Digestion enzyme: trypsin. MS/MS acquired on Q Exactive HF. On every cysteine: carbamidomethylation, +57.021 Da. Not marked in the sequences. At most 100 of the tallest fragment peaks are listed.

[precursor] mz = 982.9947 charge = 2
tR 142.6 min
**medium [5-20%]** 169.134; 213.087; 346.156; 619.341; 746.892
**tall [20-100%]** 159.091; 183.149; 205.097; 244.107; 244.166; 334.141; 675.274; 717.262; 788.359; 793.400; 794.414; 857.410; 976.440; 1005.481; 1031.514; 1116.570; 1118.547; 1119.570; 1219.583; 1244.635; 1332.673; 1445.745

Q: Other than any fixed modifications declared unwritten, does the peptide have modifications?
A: No reportable modification.

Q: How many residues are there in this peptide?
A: Residue count: 16.

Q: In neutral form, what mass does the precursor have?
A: First m/z − 1.00728, then × 2: 1963.975 Da.

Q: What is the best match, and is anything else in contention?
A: WGFELLTSPEWFDLPK
Assignment confidence: 99%

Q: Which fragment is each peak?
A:
W immonium: 159.091
int(GF): 205.097
b2: 244.107
y2: 244.166
y5: 619.341
int(PEWFD): 675.274
int(PEWFDL): 788.359
b9: 1031.514
y9: 1118.547
y10: 1219.583
y11: 1332.673
y12: 1445.745